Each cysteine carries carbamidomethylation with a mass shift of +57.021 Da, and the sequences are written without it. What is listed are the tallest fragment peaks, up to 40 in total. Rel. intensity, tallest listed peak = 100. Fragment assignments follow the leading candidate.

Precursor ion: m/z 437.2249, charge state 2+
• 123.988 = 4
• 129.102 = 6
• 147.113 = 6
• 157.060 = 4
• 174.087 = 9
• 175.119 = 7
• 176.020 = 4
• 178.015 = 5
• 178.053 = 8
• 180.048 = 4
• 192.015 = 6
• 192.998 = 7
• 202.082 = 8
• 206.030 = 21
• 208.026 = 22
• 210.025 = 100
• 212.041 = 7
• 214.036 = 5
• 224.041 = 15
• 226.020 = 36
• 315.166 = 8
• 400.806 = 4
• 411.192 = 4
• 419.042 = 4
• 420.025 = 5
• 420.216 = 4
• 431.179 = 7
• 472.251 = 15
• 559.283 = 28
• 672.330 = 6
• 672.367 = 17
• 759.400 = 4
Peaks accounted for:
- a2, 174.087
- y1, 175.119
- b2, 202.082
- b3, 315.166
- y4, 472.251
- y5, 559.283
- y6, 672.367
- y7, 759.400
Possible identities:
- NSLSPAER - very high
Elemental formula: C35H60N12O14; Intensity explained: 24%; Bond coverage: 5 of 7; Order not fixed by the main ion series: P5-E7

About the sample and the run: Sample details: material: biological traces on historical clothing; extract: SDS-PAGE single band, trypsin digest. Digestion was done with trypsin. Instrument = Orbitrap Astral.